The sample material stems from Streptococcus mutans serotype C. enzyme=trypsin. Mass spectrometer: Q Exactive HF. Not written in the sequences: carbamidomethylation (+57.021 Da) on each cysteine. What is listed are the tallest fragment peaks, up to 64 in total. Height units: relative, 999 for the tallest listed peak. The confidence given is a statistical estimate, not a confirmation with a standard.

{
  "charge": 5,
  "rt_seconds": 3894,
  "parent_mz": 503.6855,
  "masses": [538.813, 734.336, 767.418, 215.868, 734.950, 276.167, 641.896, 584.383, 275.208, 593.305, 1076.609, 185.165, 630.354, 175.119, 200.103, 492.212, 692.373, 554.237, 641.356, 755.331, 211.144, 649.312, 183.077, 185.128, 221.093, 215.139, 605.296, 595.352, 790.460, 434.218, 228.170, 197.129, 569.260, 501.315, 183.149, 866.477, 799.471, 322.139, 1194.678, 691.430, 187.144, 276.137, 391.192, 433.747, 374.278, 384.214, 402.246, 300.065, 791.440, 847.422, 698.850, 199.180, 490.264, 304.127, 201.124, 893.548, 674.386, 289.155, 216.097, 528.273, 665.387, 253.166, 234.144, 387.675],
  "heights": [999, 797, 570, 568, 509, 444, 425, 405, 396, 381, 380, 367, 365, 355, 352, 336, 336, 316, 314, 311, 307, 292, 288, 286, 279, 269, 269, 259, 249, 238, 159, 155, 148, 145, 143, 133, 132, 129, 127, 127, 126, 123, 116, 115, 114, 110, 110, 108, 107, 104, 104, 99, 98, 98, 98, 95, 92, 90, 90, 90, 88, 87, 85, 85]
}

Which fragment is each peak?
y_2 at 275.208; y_3 at 374.278; y_10++ at 584.383; y_11++ at 641.896; y_12++ at 691.430; y_13++ at 734.950; b_2 at 276.137; b_4 at 492.212; b_5 at 605.296; b_6 at 734.336; b_7 at 847.422; y_14-NH3++ at 790.460

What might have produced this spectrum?
1. M(+15.99)KTDIEIAQSVDLRPITNVVKK, confident, 99%
Likely interfering peptide: YGTLPLVHEVGGLR [z=3] - y_1 at 175.119; b_2 at 221.093; b_3 at 322.139; y_4 at 402.246; y_5 at 501.315; y_6 at 630.354; y_7 at 767.418; y_8 at 866.477